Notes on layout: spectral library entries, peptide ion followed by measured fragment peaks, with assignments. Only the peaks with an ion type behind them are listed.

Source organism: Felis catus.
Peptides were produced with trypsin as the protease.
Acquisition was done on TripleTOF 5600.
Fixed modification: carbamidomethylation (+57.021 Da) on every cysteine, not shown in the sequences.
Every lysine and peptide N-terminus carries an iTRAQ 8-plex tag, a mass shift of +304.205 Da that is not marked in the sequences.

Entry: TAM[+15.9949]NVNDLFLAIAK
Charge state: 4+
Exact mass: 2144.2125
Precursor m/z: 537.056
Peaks
    (343.164 20) "int(NDL)"
    (406.260 13) "b1"
    (443.188 14) "int(NVND)"
    (451.316 100) "y1"
    (477.299 45) "b2"
    (522.352 84) "y2"
    (560.338 11) "b3-CH4SO"
    (624.345 35) "b3"
    (674.375 13) "b4-CH4SO"
    (706.478 12) "y4"
    (710.384 12) "a4"
    (738.380 16) "b4"
    (837.436 18) "b5"
    (1049.477 15) "b7-NH3"
    (1066.515 18) "b7"
How sure: very strong